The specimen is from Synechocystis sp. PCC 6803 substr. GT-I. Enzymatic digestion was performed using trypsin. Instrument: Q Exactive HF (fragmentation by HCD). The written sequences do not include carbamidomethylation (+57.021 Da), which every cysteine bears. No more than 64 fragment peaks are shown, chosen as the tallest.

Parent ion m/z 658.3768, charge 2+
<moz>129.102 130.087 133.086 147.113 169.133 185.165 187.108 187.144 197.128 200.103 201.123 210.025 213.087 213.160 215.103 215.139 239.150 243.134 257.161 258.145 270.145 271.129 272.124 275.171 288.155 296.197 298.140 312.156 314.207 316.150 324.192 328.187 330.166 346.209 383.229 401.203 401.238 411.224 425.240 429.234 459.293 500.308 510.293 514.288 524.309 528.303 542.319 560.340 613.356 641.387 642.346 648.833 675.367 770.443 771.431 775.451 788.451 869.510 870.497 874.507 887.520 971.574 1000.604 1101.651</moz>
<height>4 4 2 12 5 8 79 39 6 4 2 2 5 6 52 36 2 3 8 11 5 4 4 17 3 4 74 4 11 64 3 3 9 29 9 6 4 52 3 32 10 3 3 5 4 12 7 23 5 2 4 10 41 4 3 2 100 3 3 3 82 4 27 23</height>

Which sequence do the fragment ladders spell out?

Neutral mass 1314.739 Da (precursor m/z 658.3768, 2+).

y series, read from the C-terminus, beginning at water plus a proton (19.018):
y1 147.113: +128.095 = K
y2 275.171: +128.058 = Q
y3 346.209: +71.038 = A
y4 459.293: +113.084 = L/I
y5 560.340: +101.047 = T
y6 675.367: +115.027 = D
y7 788.451: +113.084 = L/I
y8 887.520: +99.069 = V
y9 1000.604: +113.084 = L/I
y10 1101.651: +101.047 = T
Remaining mass between the last y ion and MH+: 214.10 = a gap that could be D + V

b series | from N-terminus | start H+ (1.007):
b2 215.103: +214.096 = a gap that could be D + V
b3 316.150: +101.047 = T
b4 429.234: +113.084 = L/I
b5 528.303: +99.069 = V
b6 641.387: +113.084 = L/I

The steps fix <gap 214.096>TLVLDTLAQK, where a mass stands for residues that they leave open. L = Leu or Ile.

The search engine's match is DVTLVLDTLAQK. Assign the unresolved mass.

DV weighs 214.095, for the gap of 214.096.
Its calculated mass is 1314.739 Da, and the precursor gives 1314.739.

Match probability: 0.99
Peaks accounted for: 788.451 is y7; 887.520 is y8; 187.108 is a2; 298.140 is b3-18; 316.150 is b3; 411.224 is b4-18; 215.103 is b2; 675.367 is y6; 187.144 is TL-28 internal; 215.139 is TL internal; 429.234 is b4; 346.209 is y3; 1000.604 is y9; 1101.651 is y10; 560.340 is y5; 275.171 is y2; 147.113 is y1; 528.303 is b5; 314.207 is VTL internal; 258.145 is y2-17; 459.293 is y4; 330.166 is LDT internal; 257.161 is y2-18; 185.165 is LV-28 internal; 197.128 is TL-18 internal; 401.203 is DTLA internal; 213.160 is LV internal; 312.156 is LDT-18 internal; 401.238 is a4; 296.197 is VTL-18 internal; 770.443 is y7-18; 129.102 is y1-18; 130.087 is y1-17; 200.103 is AQ internal; 510.293 is b5-18; 869.510 is y8-18; 870.497 is y8-17; 328.187 is VLD internal; 771.431 is y7-17; 288.155 is a3; 500.308 is a5; 201.123 is VT internal; 641.387 is b6